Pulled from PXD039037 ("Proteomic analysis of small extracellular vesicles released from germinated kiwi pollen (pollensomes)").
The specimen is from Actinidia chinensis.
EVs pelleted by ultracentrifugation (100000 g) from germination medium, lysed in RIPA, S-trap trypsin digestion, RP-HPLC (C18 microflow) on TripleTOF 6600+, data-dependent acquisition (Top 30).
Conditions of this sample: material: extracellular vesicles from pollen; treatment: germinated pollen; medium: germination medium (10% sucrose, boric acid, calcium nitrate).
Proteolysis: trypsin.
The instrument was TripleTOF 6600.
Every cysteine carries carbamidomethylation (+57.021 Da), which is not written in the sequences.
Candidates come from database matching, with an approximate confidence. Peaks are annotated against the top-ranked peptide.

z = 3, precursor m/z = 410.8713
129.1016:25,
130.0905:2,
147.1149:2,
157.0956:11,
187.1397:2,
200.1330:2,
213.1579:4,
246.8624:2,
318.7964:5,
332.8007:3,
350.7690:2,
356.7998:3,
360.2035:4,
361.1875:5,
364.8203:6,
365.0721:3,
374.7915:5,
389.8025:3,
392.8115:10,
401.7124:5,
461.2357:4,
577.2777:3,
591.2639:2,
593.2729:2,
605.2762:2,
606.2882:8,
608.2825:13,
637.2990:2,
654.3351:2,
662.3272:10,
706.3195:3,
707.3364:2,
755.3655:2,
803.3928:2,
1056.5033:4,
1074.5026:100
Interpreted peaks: 147.1149 is y1 +K, 577.2777 is y5, 706.3195 is y6 +E, 803.3928 is y7 +P, 1074.5026 is y9 +DR, 157.0956 is b2 +GV, 755.3655 is b7, 1056.5033 is y9-H2O, 637.2990 is b6-NH3, 129.1016 is a2
Interpretation: GVDRPETEAEK
Assignment confidence: very high, 98%
Runners-up: none found
Modified residues: none
Molecular formula: C50H83N15O21
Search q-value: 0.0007
Residues whose order the peaks leave open: G1-V2, D3-R4, E8-E10